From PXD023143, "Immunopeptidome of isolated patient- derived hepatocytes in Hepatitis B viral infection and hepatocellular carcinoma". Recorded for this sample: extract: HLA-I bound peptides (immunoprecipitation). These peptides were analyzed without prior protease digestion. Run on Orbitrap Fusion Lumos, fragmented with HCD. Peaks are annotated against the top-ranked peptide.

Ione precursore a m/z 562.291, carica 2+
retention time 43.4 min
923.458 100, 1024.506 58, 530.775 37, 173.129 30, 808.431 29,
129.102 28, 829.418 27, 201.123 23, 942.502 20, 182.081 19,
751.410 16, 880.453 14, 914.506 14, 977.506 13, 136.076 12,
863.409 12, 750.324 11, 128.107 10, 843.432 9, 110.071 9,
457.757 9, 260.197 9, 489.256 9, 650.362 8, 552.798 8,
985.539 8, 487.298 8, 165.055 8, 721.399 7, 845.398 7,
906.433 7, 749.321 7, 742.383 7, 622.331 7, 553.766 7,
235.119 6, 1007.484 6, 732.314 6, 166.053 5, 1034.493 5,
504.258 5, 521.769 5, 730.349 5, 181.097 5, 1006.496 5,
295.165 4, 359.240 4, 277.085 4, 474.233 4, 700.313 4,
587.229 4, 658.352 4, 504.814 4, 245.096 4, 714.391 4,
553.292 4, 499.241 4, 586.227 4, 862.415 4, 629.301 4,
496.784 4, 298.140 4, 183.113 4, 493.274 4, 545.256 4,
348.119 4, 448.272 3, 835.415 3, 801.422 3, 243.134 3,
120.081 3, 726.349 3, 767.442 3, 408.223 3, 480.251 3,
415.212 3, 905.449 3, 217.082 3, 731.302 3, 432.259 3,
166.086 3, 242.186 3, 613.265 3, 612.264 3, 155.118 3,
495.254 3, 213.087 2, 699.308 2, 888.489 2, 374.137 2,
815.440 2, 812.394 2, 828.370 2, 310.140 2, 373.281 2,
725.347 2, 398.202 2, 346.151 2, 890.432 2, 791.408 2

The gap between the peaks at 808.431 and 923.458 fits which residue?
The residue mass of aspartate (D) is 115.027, which matches the gap of 115.027.

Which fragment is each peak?
182.081 y1 +Y | 295.165 y2 +L | 622.331 y5 +RGN | 721.399 y6 +V | 808.431 y7 +S | 923.458 y8 +D | 1024.506 y9 +T | 201.123 b2 +VT | 658.352 b6 | 829.418 b8 +GN | 415.212 b8²⁺ | 942.502 b9 +L | 791.408 y7-NH3 | 905.449 y8-H2O | 906.433 y8-NH3 | 1006.496 y9-H2O | 1007.484 y9-NH3 | 183.113 b2-H2O | 298.140 b3-H2O | 812.394 b8-NH3 | 173.129 a2 | 801.422 a8 | 914.506 a9 | 217.082 TD internal | 136.076 imm(Y)

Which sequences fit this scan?
1) VTDSVRGNLY | very high
Apparently also in the isolation window: M(+15.99)PETYQARL (2+), giving 245.096 b2 | 359.240 y3 | 374.137 b3 | 487.298 y4 | 650.362 y5 | 751.410 y6 | 880.453 y7 | 977.506 y8